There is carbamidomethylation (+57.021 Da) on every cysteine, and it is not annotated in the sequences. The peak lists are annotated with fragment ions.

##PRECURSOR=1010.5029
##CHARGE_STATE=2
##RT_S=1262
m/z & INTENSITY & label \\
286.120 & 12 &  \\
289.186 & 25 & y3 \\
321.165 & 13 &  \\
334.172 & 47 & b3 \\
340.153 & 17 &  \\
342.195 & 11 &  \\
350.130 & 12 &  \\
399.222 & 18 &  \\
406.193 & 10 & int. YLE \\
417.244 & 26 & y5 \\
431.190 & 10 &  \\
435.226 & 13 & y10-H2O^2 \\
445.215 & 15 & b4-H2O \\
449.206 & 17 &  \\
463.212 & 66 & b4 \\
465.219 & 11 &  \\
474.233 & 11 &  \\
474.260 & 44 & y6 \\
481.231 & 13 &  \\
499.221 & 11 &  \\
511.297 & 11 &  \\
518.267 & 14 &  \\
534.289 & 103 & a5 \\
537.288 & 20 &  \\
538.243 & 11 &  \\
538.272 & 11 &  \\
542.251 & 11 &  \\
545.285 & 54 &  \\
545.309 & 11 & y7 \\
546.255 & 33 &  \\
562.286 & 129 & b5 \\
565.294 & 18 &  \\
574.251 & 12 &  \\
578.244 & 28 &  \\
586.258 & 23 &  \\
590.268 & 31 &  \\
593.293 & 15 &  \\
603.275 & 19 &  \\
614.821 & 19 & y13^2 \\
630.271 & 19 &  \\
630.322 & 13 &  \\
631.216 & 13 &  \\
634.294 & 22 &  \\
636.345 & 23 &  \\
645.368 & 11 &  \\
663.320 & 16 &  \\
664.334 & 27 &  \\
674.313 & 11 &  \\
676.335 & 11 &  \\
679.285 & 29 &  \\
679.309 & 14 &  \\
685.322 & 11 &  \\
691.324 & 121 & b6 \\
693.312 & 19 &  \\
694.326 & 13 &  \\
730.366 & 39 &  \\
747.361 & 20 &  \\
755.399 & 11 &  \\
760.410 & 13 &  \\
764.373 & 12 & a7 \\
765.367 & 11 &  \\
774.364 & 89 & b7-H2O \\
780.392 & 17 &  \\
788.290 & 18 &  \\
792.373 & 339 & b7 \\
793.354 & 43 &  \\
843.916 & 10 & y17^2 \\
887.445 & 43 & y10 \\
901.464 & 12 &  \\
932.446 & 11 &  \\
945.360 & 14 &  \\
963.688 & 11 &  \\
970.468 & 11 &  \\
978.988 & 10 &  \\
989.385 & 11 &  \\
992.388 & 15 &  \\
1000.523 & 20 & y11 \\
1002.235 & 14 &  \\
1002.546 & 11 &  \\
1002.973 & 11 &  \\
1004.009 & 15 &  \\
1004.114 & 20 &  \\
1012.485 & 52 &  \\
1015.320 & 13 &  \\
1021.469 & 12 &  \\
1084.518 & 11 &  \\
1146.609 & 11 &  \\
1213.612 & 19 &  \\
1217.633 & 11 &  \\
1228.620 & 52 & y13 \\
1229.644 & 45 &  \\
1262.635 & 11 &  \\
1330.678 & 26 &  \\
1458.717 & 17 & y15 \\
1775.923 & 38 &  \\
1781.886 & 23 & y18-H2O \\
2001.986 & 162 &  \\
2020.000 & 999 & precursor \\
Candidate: GYLEVETPMLQDVAGGAAAK (0.98)
Elemental formula: C88H142N22O30S
Theoretical neutral mass: 2018.9983 Da
Bond coverage: 11 of 19
Taxon: Akkermansia muciniphila
Precursor neutral mass: 2018.991 Da

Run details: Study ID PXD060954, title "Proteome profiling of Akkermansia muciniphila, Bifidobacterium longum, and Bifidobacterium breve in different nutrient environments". The sample was obtained from Akkermansia muciniphila ATCC BAA-835. The proteins underwent trypsin digestion. MS instrument: timsTOF Pro.